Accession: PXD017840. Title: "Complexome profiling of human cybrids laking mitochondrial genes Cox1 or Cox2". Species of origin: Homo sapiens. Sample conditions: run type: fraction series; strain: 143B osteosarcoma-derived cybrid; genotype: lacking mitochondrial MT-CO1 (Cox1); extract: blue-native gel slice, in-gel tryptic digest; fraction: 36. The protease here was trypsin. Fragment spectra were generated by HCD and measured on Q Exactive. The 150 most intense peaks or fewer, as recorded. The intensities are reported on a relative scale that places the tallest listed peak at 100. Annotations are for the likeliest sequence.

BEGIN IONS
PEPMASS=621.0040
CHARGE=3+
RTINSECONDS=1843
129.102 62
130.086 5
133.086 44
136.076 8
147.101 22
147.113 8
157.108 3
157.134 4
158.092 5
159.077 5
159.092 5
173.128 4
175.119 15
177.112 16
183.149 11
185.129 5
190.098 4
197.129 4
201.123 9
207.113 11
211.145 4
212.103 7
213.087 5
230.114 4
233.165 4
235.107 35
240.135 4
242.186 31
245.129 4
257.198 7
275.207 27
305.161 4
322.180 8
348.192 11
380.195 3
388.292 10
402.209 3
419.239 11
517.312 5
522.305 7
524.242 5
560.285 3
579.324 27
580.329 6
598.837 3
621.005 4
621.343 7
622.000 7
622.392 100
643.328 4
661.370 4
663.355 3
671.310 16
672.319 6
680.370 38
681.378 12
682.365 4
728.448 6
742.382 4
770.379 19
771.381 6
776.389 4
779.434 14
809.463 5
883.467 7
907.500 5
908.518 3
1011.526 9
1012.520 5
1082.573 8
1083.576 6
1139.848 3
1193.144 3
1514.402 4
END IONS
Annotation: 157.11 = y1-H2O, 158.09 = y1-NH3, 159.08 = a2, 175.12 = y1, 305.16 = y2-NH3, 348.19 = int SLF, 522.31 = y4, 524.24 = b5, 579.32 = y5, 580.33 = y5 isotope, 621.01 = parent³⁺, 621.34 = parent³⁺ isotope, 663.36 = y6-NH3, 671.31 = b6, 672.32 = b6 isotope, 680.37 = y6, 681.38 = y6 isotope, 770.38 = b7, 771.38 = b7 isotope, 779.43 = y7, 883.47 = b8, 907.50 = y9, 1011.53 = b10, 1012.52 = b10 isotope, 1082.57 = b11, 1083.58 = b11 isotope
Leading candidate: DALSHFVIAGAVTGSLFR (prob. 99%)
Modifications: none
Elemental formula: C85H133N23O24
Precursor mass error: +0.4 ppm
Explained intensity: 32%
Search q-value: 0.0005
Organism: Homo sapiens
Neutral mass: 1859.990 Da
Order not fixed by the main ion series: D1-H5, S15-F17